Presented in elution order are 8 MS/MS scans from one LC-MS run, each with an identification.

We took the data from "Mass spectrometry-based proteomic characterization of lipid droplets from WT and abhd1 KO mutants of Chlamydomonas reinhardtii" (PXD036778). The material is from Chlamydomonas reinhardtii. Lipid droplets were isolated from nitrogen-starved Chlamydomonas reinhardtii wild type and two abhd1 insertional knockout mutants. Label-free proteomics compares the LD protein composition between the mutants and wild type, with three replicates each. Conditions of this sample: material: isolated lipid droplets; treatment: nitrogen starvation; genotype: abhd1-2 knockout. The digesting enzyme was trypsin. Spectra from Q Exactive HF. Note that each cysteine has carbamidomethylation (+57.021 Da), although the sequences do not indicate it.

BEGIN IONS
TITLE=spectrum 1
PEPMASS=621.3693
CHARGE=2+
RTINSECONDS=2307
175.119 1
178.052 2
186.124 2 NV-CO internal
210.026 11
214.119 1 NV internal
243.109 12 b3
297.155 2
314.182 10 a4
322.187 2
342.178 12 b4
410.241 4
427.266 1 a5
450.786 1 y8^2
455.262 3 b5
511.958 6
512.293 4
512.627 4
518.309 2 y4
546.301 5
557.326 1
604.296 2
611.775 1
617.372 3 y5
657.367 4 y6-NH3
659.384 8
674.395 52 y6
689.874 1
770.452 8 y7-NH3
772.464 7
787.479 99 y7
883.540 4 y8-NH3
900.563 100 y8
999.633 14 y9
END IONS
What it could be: {"GANVILGVRNTK": "firm"}
Molecular formula: C53H96N18O16
Error: -0.9 ppm

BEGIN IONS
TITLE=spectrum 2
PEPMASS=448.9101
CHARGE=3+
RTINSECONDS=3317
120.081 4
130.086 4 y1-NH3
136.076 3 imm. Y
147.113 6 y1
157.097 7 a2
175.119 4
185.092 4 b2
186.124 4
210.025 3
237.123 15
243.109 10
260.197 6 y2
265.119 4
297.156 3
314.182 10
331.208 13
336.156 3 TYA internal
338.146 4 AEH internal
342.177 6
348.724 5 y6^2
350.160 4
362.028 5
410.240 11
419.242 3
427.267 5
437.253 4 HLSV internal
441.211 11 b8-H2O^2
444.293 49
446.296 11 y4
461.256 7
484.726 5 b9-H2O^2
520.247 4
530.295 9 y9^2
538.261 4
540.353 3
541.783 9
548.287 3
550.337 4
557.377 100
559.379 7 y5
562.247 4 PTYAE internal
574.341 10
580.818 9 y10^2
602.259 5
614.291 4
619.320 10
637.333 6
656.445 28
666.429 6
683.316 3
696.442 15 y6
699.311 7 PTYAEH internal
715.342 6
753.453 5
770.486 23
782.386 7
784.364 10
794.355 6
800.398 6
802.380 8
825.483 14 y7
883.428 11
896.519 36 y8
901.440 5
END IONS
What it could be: {"SPTYAEHLSVIK": "firm"}
Molecular formula: C61H97N15O19
Error: -0.0 ppm
Probable co-eluting peptide: GANVILGVR, charge 2, m/z 449.78; its peaks: 175.119: y1; 243.109: b3; 331.208: y3; 342.177: b4; 444.293: y4; 557.377: y5; 656.445: y6; 770.486: y7

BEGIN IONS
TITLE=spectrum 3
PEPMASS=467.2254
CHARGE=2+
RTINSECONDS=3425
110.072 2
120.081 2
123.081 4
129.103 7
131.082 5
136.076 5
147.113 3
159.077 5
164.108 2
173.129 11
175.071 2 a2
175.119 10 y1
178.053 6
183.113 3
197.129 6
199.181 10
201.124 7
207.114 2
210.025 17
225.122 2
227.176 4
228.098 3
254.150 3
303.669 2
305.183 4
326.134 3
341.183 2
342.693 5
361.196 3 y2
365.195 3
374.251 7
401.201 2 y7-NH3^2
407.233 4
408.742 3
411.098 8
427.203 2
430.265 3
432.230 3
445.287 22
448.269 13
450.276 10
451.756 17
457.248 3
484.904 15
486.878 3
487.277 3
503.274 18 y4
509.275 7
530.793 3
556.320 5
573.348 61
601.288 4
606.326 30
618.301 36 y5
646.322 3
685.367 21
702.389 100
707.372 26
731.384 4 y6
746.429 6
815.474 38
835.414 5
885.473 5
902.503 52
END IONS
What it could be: {"DSLDAAWR": "good"}
Molecular formula: C40H60N12O14
Error: +1.1 ppm

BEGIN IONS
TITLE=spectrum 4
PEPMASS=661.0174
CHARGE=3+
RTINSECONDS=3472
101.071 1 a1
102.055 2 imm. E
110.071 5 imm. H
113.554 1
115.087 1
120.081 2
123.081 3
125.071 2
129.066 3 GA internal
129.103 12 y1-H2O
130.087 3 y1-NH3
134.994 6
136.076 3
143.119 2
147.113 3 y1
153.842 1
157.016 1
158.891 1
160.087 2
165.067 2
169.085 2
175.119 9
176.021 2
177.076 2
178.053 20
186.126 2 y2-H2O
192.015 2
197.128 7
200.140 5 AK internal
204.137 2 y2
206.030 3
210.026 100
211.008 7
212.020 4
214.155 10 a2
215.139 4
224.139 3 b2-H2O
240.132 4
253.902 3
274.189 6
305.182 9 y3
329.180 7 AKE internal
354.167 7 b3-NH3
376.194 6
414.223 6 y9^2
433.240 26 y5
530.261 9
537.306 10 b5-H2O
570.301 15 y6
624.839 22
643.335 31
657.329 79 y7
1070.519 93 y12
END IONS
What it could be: {"QIEIAKEVGADAVSHGATGK": "good"}
Molecular formula: C84H141N25O30
Error: +1.4 ppm

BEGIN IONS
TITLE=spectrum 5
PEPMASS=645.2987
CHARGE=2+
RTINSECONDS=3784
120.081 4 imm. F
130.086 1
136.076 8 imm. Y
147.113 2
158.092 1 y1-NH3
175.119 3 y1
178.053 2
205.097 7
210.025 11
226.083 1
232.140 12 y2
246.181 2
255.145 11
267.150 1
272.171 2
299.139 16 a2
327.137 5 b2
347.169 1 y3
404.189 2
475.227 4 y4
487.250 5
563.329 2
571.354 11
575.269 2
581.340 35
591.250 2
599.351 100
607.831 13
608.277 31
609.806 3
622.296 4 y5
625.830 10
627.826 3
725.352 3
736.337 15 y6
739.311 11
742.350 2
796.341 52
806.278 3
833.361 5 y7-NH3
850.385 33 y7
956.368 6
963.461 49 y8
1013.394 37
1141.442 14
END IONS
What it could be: {"YYLNNFQDGR": "firm"}
Molecular formula: C58H80N16O18
Error: -0.6 ppm

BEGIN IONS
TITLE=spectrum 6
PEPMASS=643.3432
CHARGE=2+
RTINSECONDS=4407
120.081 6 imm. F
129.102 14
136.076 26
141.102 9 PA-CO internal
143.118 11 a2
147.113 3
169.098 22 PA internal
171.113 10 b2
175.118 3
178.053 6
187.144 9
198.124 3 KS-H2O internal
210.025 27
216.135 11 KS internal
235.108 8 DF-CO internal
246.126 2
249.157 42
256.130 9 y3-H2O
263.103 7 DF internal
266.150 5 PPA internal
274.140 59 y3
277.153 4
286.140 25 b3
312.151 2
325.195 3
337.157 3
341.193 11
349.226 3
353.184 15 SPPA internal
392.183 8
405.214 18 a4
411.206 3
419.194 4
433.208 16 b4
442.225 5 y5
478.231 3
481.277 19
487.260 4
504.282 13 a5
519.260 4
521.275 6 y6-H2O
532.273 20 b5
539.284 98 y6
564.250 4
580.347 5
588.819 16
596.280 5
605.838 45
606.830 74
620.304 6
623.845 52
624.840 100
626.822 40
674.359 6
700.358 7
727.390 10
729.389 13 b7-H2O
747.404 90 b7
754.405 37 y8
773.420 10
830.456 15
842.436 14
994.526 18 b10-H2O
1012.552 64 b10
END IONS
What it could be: {"GLDFVKSPPAPAS": "firm"}
Molecular formula: C59H92N14O18
Error: +0.3 ppm

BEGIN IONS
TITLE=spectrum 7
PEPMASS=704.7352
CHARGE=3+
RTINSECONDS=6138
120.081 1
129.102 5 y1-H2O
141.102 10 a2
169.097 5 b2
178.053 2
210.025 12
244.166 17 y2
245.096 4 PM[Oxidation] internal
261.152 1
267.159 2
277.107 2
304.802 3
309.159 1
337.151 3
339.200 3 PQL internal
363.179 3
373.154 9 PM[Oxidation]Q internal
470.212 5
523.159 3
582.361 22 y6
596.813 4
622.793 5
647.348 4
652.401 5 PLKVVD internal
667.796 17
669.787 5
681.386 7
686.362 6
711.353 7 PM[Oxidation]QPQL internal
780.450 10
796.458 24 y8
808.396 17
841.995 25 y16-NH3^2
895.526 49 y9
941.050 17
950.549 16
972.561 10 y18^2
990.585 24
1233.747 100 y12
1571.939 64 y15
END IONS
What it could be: {"APPM[Oxidation]QPQLPLKVVDAGPLPK": "good"}
Molecular formula: C97H162N24O26S
Error: +1.2 ppm

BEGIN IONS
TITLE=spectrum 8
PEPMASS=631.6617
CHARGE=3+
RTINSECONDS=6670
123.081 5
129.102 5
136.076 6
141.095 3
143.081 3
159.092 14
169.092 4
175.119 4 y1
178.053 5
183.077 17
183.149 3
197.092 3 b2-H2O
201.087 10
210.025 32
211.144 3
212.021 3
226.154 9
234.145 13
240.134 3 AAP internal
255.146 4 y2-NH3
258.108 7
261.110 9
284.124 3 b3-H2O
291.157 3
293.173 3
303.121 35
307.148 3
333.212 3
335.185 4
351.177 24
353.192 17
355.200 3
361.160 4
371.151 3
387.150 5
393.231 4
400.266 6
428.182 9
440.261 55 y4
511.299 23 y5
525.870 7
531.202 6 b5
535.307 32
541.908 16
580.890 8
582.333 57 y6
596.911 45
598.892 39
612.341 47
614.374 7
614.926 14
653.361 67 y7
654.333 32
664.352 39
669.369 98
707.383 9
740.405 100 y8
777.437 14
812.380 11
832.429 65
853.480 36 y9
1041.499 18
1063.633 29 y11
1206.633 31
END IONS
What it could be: {"[Acetyl]-ATSNDVEAPLLSAAAPAPR": "firm"}
Molecular formula: C81H133N23O29
Error: -0.4 ppm